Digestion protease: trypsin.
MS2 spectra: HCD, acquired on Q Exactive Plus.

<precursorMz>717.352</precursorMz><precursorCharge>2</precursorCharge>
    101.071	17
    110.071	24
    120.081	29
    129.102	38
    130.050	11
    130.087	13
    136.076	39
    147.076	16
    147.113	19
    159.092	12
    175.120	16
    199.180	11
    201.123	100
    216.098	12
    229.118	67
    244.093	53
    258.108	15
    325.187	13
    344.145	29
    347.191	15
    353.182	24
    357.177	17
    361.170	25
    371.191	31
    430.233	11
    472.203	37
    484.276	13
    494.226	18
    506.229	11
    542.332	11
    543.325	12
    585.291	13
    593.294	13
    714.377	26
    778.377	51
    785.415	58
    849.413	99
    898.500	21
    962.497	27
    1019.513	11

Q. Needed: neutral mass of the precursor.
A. The calculation (m/z − 1.00728) × 2 returns 1432.689 Da.

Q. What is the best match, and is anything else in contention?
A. DLDQIAGQVMSEK
Estimated probability: 0.99

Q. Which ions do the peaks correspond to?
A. [(101.071, "imm Q"), (129.102, "y1-18"), (130.087, "y1-17"), (147.113, "y1"), (201.123, "a2"), (216.098, "internal DQ-28"), (229.118, "b2"), (244.093, "internal DQ"), (344.145, "b3"), (357.177, "internal LDQ"), (472.203, "b4"), (494.226, "y4"), (585.291, "b5"), (593.294, "y5"), (778.377, "y7"), (849.413, "y8"), (962.497, "y9")]

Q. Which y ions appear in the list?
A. y1, y4, y5, y7, y8 and y9.

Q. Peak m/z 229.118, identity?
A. Peak m/z 229.118 -> b2: the first 2 residues (DL), charge 1+.

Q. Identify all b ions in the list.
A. b2, b3, b4 and b5.